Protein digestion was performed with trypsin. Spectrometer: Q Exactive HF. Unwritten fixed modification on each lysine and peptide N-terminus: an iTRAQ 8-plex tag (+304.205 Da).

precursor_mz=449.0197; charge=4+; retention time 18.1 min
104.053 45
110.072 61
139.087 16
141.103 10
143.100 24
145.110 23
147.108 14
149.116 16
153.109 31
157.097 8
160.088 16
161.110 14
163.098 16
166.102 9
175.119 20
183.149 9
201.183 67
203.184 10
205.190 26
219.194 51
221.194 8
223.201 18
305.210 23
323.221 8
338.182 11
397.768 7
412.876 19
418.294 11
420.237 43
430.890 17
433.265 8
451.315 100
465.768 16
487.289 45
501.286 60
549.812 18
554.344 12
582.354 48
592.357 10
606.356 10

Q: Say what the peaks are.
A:
y1 451.32
y2 582.35
b1 420.24
b6²⁺ 465.77
b7²⁺ 501.29
b8²⁺ 549.81
b9²⁺ 606.36
immonium M 104.05
intact tag 305.21

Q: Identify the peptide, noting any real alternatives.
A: DLRPGSAPLMK, probability 0.99

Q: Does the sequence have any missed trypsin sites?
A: No missed sites.

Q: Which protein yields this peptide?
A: Hemoglobin embryonic subunit alpha-like (A0A3Q1FFI1), residues 50 to 60; it is shared, with other genes numbering 1.